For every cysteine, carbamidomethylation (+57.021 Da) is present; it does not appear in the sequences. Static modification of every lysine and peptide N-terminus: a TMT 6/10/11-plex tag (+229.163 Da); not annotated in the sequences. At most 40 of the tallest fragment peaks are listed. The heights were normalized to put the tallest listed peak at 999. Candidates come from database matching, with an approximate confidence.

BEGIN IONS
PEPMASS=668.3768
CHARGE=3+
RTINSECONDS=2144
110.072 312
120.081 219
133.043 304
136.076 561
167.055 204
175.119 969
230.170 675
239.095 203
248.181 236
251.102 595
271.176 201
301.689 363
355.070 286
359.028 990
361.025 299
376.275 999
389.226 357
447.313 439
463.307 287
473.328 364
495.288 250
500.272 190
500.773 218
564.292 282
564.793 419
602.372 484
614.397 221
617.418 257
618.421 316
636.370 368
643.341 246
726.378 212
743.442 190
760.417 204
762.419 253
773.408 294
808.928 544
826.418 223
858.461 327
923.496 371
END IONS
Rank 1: DIYRPGETVEGVAVLR
Certainty: very likely, 90%
Chemical formula: C86[13C]4H148N23[15N]O27
Mass error: +1.8 ppm
Explained intensity: 31%
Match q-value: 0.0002
Precursor neutral mass: 2002.109 Da
Stretches of unproven order: D1-R4, P5-V9, G11-V12
Marked peaks:
imm(Y) 136.076
y1+ 175.119
intact tag 230.170
y2-NH3+ 271.176
b4++ 389.226
y6+ 614.397
y7+ 743.442
b4-NH3+ 760.417
b12++ 773.408
b13++ 808.928
b14++ 858.461

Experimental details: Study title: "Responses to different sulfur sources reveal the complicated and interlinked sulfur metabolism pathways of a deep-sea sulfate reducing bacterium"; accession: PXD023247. Organism(s): Oceanidesulfovibrio marinus. Experimental condition: run type: fraction series; strain: CS1; material: cells. Enzyme: trypsin. The instrument was Q Exactive Plus, and the fragmentation method was HCD.